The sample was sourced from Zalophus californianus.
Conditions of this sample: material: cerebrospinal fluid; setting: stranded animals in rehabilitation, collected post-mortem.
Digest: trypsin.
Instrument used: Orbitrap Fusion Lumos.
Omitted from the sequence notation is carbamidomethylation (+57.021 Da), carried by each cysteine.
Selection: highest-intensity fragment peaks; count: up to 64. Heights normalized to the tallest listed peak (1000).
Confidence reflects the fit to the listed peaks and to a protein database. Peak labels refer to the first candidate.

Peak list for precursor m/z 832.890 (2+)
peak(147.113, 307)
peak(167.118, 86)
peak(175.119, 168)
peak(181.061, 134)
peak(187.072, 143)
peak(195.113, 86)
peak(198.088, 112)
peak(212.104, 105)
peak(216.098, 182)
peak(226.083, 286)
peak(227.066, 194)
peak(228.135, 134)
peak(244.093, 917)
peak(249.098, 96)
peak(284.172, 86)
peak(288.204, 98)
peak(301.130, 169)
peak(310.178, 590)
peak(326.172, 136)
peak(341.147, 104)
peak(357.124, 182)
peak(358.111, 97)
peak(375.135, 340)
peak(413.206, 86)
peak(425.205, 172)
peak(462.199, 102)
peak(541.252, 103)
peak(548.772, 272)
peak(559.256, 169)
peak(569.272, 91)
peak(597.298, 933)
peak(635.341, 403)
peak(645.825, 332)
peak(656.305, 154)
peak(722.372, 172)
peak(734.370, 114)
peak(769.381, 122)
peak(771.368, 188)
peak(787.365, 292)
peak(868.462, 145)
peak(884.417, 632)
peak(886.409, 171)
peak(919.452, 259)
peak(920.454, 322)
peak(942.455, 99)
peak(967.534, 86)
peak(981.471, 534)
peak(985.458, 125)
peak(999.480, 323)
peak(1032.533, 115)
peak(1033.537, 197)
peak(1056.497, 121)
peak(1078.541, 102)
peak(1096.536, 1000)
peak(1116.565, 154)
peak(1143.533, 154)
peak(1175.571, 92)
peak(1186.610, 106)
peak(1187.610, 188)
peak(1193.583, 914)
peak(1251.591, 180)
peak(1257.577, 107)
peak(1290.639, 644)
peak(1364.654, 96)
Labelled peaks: y1 (147.113) | int. PP-CO (167.118) | int. PP (195.113) | int. PGG (212.104) | a2 (216.098) | b2-H2O (226.083) | b2-NH3 (227.066) | b2 (244.093) | y2 (310.178) | int. PID (326.172) | b3-H2O (357.124) | b3-NH3 (358.111) | b3 (375.135) | int. SPID (413.206) | y3 (425.205) | int. PGGYS (462.199) | y10++ (548.772) | int. PPGGYS (559.256) | int. PPPGGY (569.272) | y11++ (597.298) | y5 (635.341) | y12++ (645.825) | y6 (722.372) | y8 (942.455) | y9-H2O (981.471) | y9 (999.480) | y10 (1096.536) | y11-H2O (1175.571) | y11 (1193.583) | y12 (1290.639)
Proposed peptide: QDMPPPGGYSPIDYK - almost certain, 99%
Modified residues: none | Monoisotopic mass: 1663.7552 Da | Backbone bonds with an ion: 11 of 14 | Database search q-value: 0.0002 | Residues the ladder does not order: Q1-D2, G8-Y9, P11-I12